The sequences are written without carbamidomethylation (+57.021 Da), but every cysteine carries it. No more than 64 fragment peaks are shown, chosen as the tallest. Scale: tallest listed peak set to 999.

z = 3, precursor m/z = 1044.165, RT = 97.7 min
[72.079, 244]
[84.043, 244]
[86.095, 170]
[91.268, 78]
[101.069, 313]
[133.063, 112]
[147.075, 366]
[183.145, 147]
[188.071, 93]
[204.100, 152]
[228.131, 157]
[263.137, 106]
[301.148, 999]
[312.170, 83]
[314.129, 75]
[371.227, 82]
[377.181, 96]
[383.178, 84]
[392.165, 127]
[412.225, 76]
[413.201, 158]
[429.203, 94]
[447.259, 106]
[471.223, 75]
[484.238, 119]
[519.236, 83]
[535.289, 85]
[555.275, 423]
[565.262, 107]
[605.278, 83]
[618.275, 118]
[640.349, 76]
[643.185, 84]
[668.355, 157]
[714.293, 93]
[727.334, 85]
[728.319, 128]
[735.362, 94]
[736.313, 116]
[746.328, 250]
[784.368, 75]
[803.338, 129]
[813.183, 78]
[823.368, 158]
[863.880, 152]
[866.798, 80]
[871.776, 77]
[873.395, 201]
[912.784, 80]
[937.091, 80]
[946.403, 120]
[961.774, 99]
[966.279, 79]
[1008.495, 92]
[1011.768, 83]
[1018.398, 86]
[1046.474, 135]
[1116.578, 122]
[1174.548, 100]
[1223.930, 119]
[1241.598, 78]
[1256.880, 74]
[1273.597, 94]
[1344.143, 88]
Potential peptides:
1. SSGETYQLQFAGDGGFVIVQPYEEVQPGQ: 0.90
Molecular formula: C140H204N34O48; Share of listed intensity explained: 37%; Bond coverage: 7 of 28; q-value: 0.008; Protein: AIM24 family protein (HFX_1448, I3R4J6); Species: Haloferax mediterranei; Measured neutral mass: 3129.473 Da
Peak identities: y3 301.148, y1 147.075, imm. Q 101.069, int. PYEEVQ 746.328, imm. V 72.079, imm. E-18 84.043, imm. L/I 86.095, y2 204.100, y9 1046.474, int. PYEEV 618.275, y10 1174.548, y4 429.203, y11 1273.597

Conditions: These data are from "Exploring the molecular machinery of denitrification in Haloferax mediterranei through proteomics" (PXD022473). Species of origin: Haloferax mediterranei ATCC 33500. Cleaved with trypsin. The peptide ions were fragmented by CID.